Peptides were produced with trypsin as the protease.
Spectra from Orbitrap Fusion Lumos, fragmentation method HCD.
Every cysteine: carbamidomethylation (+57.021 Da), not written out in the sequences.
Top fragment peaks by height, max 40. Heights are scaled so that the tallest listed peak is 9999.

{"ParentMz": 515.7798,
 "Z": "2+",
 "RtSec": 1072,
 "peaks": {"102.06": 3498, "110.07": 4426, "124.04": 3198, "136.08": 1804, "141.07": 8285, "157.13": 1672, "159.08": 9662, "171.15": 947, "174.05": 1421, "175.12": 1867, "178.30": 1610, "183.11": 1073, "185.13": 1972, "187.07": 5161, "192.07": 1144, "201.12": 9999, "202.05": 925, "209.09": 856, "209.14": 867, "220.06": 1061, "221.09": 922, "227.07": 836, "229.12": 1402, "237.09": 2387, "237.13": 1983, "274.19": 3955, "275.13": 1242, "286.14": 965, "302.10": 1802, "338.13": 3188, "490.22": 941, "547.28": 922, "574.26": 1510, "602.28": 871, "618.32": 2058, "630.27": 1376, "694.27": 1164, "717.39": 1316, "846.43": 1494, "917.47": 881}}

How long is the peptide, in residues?
The peptide has 10 residues.

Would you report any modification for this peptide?
No, none to report.

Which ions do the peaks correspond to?
102.06 -> imm E, 157.13 -> a2, 175.12 -> y1, 185.13 -> b2, 274.19 -> y2, 547.28 -> y5, 618.32 -> y6, 717.39 -> y7, 846.43 -> y8, 917.47 -> y9

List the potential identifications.
LAEVATGDVR (99%)

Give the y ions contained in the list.
y1, y2, y5, y6, y7, y8 and y9.

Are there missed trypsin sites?
There are none.

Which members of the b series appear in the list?
b2.